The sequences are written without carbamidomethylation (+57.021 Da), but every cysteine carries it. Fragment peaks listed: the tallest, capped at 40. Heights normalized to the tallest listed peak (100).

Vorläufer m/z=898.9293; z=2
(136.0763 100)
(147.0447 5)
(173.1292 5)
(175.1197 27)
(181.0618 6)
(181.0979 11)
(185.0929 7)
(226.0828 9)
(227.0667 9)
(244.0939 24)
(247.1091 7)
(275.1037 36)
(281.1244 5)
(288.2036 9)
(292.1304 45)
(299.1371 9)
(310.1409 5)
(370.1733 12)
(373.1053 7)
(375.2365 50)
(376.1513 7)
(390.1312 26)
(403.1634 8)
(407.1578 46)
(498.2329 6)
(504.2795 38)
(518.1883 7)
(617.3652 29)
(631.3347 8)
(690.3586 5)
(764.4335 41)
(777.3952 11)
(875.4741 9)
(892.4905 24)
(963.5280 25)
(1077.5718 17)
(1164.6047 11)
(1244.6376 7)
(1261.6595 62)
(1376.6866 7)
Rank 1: [Acetyl]-SYQDPSNAQFLESIR - almost certain
Modified residues: acetylation on the N-terminus
Formula: C78H117N21O28
Precursor mass error: +3.5 ppm
Protein match: NSFL1 cofactor p47 (NSFL1C, Q9UNZ2)
Protein positions: 200-214
Species: Homo sapiens
Assignments: 136.0763 imm(Y), 175.1197 y1, 185.0929 PS internal, 244.0939 QD internal, 275.1037 b2-H2O, 281.1244 PSN-H2O internal, 288.2036 y2, 292.1304 YQ internal, 299.1371 PSN internal, 370.1733 PSNA internal, 375.2365 y3, 403.1634 b3-H2O, 407.1578 YQD internal, 498.2329 PSNAQ internal, 504.2795 y4, 518.1883 b4-H2O, 617.3652 y5, 631.3347 y11(2+), 764.4335 y6, 875.4741 y7-NH3, 892.4905 y7, 963.5280 y8, 1077.5718 y9, 1164.6047 y10, 1244.6376 y11-NH3, 1261.6595 y11, 1376.6866 y12

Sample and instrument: Origin (species): Homo sapiens. Digestion: trypsin. The technique used to fragment the peptides was HCD.